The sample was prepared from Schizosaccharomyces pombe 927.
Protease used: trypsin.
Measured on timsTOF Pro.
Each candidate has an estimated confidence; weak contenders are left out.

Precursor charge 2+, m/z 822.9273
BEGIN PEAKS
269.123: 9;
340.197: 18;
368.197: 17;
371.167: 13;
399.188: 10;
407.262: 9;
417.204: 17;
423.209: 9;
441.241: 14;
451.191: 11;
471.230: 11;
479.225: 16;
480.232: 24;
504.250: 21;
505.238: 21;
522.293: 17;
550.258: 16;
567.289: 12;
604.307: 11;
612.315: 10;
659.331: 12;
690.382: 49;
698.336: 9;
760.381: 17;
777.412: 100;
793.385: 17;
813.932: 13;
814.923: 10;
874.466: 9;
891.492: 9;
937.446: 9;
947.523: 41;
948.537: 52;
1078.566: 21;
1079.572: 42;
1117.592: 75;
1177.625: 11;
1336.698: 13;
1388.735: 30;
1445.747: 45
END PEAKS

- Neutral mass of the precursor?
  (m/z − 1.00728) × 2 = 1643.840 Da.

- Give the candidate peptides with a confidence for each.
  AQGPNVMGISPADFIK 0.99

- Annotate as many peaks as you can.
  407.262  y3
522.293  y4
690.382  y6
777.412  y7
947.523  y9
1078.566  y10
1177.625  y11
1388.735  y13
1445.747  y14
567.289  b6
698.336  b7
760.381  y7-NH3
451.191  b5-NH3
550.258  b6-NH3
937.446  b10-H2O
813.932  p-H2O^2
269.123  int GPN
612.315  int PNVMGI